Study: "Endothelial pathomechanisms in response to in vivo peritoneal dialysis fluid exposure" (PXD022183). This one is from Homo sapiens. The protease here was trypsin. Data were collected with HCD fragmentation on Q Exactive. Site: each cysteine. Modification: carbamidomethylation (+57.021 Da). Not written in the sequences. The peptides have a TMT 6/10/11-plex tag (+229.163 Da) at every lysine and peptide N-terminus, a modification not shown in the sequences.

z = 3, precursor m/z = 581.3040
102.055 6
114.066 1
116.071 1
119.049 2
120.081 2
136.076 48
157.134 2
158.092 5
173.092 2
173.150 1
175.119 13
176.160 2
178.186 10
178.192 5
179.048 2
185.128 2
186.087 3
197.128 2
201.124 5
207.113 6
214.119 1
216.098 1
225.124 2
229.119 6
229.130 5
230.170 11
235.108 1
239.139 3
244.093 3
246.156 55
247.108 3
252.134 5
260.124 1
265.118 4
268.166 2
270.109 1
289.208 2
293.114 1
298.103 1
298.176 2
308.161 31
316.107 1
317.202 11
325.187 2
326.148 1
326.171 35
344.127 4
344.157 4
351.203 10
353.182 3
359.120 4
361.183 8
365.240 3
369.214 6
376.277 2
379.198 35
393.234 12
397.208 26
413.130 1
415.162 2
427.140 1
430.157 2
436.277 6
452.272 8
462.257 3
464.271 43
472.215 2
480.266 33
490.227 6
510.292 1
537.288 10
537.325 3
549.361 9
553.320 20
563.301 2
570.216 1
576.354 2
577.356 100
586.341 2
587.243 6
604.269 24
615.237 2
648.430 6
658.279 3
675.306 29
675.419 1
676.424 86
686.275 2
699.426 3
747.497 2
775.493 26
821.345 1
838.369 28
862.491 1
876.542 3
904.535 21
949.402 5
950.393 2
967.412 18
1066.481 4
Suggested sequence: YALVVEYANEDAR
Conf.: 0.99
Not ruled out: none found
PTMs: only the fixed ones
Formula: C75[13C]4H121N18[15N]O25
Calculated monoisotopic mass: 1740.8886 Da
Error: +0.9 ppm
Cleavages seen: 12 of 12
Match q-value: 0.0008
Source protein: Laminin subunit alpha-5 (LAMA5, O15230)
Organism: Homo sapiens
Fragment assignments: y1 +R (175.119); y2 +A (246.156); y3 +D (361.183); y4 +E (490.227); y5 +N (604.269); y6 +A (675.306); y7 +Y (838.369); y8 +E (967.412); y9 +V (1066.481); b1 +Y (393.234); b2 +A (464.271); b3 +L (577.356); b4 +V (676.424); b5 +V (775.493); b6 +E (904.535); y1-NH3 (158.092); y2-NH3 (229.130); y3-NH3 (344.157); y4-H2O (472.215); y5-NH3 (587.243); y6-NH3 (658.279); y7-NH3 (821.345); y8-H2O (949.402); y8-NH3 (950.393); a1 (365.240); a2 (436.277); a3 (549.361); a4 (648.430); a5 (747.497); a6 (876.542); internal-AL-CO (157.134); internal-AL (185.128); internal-AN (186.087); internal-VE-CO (201.124); internal-YA-CO (207.113); internal-NE-CO (216.098); internal-VE (229.119); internal-YA (235.108); internal-NE (244.093); internal-EY-CO (265.118); internal-EY (293.114); internal-NED (359.120); internal-ANED (430.157); imm. E (102.055); imm. Y (136.076); tag ion (230.170)